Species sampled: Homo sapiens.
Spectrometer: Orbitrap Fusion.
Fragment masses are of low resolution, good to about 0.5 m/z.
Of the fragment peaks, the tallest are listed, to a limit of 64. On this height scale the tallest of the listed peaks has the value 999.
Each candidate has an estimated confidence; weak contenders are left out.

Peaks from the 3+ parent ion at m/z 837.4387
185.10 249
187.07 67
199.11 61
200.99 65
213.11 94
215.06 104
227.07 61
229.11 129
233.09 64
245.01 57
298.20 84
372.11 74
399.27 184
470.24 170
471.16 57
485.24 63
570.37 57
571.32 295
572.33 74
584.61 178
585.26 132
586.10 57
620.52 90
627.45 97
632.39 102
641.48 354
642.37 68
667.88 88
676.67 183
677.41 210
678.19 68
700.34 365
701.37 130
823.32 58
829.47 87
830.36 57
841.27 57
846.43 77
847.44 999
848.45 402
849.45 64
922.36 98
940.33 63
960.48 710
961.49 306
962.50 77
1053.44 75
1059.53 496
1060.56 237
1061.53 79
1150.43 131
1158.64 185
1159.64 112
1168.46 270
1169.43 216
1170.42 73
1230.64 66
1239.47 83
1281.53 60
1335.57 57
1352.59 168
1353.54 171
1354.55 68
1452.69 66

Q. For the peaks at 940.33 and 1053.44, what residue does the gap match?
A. Measured gap 113.11 versus residue mass 113.08: a match to leucine or isoleucine (L/I).

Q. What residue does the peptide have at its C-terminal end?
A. That is arginine (R).

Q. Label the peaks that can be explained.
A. y(1) +R[Label:13C(6)15N(4)] 185.10, y(2) +L 298.20, y(3) +T 399.27, y(4) +A 470.24, y(5) +T 571.32, y(6) +E 700.34, y(7) +F 847.44, y(8) +L 960.48, y(9) +V 1059.53, y(10) +V 1158.64, b(2) +ED 245.01, b(7) 841.27, b(8) +V 940.33, b(9) +L 1053.44, b(10) +D 1168.46, b(10)²⁺ 584.61, b(11) +L 1281.53, b(11)²⁺ 641.48, b(12) +A 1352.59, b(12)²⁺ 676.67, y(7)-H2O 829.47, b(2)-H2O 227.07, b(8)-H2O 922.36, b(10)-H2O 1150.43, b(11)-H2O²⁺ 632.39, b(12)-NH3 1335.57, b(12)-H2O²⁺ 667.88, y(5) isotope 572.33, y(6) isotope 701.37, y(7) isotope 848.45, y(8) isotope 961.49, y(9) isotope 1060.56, y(10) isotope 1159.64, b(10) isotope 1169.43, b(12) isotope 1353.54

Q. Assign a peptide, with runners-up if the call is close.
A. EDEDDK[Label:13C(6)15N(2)]TVLDLAVVLFETATLR[Label:13C(6)15N(4)] (99%)

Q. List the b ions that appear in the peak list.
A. b2, b7, b8, b9, b10, b11 and b12.